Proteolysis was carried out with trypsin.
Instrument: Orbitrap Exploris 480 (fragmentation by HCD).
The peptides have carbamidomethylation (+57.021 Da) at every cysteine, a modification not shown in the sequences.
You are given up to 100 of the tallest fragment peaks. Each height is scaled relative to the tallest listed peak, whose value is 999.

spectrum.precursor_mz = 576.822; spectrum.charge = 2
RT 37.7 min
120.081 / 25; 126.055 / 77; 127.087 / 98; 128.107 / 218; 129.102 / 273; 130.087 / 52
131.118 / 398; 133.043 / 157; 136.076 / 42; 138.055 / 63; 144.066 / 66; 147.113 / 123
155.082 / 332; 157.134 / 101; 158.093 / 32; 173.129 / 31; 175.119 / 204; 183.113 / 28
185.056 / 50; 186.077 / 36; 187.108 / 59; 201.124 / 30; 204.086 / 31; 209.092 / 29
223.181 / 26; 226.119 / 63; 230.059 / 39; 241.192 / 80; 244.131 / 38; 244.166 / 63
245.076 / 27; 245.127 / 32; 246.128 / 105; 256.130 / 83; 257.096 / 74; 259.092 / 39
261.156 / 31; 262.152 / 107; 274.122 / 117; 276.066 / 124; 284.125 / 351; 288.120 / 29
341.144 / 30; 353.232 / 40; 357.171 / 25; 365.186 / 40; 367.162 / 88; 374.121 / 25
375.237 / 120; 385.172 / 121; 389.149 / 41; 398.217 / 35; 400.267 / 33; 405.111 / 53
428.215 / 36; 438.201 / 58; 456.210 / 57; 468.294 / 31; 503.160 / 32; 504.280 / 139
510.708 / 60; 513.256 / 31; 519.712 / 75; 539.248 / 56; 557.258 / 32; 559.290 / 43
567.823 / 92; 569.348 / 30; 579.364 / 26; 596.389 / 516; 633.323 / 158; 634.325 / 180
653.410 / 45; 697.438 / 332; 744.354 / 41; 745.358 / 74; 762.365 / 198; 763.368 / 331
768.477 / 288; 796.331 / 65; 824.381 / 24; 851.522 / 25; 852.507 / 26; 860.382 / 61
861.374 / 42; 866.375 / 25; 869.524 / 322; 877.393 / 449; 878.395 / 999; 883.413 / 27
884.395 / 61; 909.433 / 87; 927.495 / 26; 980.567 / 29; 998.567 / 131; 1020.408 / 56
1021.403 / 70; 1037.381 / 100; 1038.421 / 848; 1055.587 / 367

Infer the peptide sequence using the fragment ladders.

Precursor m/z 576.822 at 2+ works out to 1151.629 Da neutral mass.

y ions: C-terminus first, starting mass water plus a proton (19.018):
y1 147.113: +128.095 = K
y2 244.166: +97.053 = P
y3 400.267: +156.101 = R
y5 596.389: +196.122 = possibly P + V
y6 697.438: +101.049 = T
y7 768.477: +71.039 = A
y8 869.524: +101.047 = T
y9 998.567: +129.043 = E
y10 1055.587: +57.020 = G
How far from the last y ion to MH+? 97.05 = P

b ions: N-terminus first, starting mass one proton (1.007):
b2 155.082: +154.075 = possibly G + P
b3 284.125: +129.043 = E
b4 385.172: +101.047 = T
b5 456.210: +71.038 = A
b6 557.258: +101.048 = T

Together the steps give PGETAT[196.122]RPK, with each open stretch written as its mass.

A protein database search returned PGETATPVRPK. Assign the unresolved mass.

Gap 196.122 -> PV (196.121)
The whole peptide comes to 1151.630 Da, against 1151.629 measured.

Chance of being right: 99%
Fragment ions: 147.113 y1, 244.166 y2, 400.267 y3, 596.389 y5, 697.438 y6, 768.477 y7, 869.524 y8, 998.567 y9, 1055.587 y10, 155.082 b2, 284.125 b3, 385.172 b4, 456.210 b5, 557.258 b6, 129.102 y1-H2O, 130.087 y1-NH3, 579.364 y5-NH3, 367.162 b4-H2O, 438.201 b5-H2O, 539.248 b6-H2O, 127.087 a2, 256.130 a3, 428.215 a5, 567.823 parent-H2O(2+), 288.120 int(GET), 353.232 int(PVR)